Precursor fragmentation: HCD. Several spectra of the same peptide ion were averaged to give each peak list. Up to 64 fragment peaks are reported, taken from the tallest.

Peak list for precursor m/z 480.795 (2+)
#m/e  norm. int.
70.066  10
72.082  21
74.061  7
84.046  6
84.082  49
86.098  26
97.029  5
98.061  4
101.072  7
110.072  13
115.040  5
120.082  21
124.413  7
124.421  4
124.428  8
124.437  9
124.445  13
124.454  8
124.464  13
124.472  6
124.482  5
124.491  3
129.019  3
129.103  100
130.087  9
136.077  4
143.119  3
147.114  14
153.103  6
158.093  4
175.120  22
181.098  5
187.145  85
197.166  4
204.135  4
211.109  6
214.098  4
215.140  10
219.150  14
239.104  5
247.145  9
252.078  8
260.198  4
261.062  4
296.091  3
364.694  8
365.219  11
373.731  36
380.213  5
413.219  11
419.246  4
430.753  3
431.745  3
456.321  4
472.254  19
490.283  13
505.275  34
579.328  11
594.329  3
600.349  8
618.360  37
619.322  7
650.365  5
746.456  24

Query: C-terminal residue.
That is arginine (R).

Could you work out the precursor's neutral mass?
Computed: 959.575 Da. Method: (m/z − 1.00728) × 2.

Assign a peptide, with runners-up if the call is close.
TIKITQTR
Confidence in the match: confident, 99%

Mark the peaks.
a_1 at 74.061; Q-NH3 immonium at 84.046; K-NH3 immonium at 84.082; L/I immonium at 86.098; Q immonium at 101.072; y_1-NH3 at 158.093; y_1 at 175.120; a_2 at 187.145; b_2 at 215.140; y_6-NH3++ at 365.219; y_6++ at 373.731; b_4 at 456.321; y_4 at 505.275; y_5-H2O at 600.349; y_5 at 618.360; y_6 at 746.456

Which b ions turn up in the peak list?
b2 and b4.